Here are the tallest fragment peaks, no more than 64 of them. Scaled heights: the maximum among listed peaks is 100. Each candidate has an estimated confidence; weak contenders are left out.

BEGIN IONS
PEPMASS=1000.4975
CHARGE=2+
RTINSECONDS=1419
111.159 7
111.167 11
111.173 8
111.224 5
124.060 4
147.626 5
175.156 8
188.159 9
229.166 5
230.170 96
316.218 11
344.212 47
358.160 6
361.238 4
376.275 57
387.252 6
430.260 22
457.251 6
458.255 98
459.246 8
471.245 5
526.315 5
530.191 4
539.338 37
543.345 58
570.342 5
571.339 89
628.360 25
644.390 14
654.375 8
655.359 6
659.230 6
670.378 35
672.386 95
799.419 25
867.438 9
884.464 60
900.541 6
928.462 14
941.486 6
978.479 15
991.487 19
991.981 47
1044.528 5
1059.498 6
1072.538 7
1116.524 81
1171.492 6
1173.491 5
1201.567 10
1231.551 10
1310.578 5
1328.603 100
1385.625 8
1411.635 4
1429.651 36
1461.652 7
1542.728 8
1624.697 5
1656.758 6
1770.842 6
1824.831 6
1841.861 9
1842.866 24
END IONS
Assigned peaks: 376.275 y1 | 539.338 y2 | 670.378 y3 | 799.419 y4 | 928.462 y5 | 1059.498 y6 | 1116.524 y7 | 1231.551 y8 | 1328.603 y9 | 1429.651 y10 | 1542.728 y11 | 344.212 b1 | 458.255 b2 | 571.339 b3 | 672.386 b4 | 884.464 b6 | 941.486 b7 | 1201.567 b9 | 1461.652 b11 | 1411.635 y10-H2O | 654.375 b4-H2O | 655.359 b4-NH3 | 867.438 b6-NH3 | 316.218 a1 | 430.260 a2 | 543.345 a3 | 644.390 a4 | 991.487 precursor-H2O 2+ | 991.981 precursor-NH3 2+ | 530.191 int. PDGME | 659.230 int. PDGMEE | 230.170 cleaved tag
Rank 1: [TMT6plex]-NNITPDGMEEMYK[TMT6plex]
Conf.: very strong
Formula: C80[13C]8H140N18[15N]2O28S2
Precursor mass error: +0.4 ppm
Cleavages seen: 12 of 12
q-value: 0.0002
Protein match: Large ribosomal subunit protein uL18 (RPL5, P22451)
Taxon: Gallus gallus

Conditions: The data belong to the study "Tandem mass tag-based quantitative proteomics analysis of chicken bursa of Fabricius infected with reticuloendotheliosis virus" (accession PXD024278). The sample derives from Gallus gallus. The sample: strain: specific-pathogen-free chicken; material: bursa of Fabricius; fraction: 5. Digestion was done with trypsin. Precursors were fragmented using HCD; instrument: Q Exactive Plus.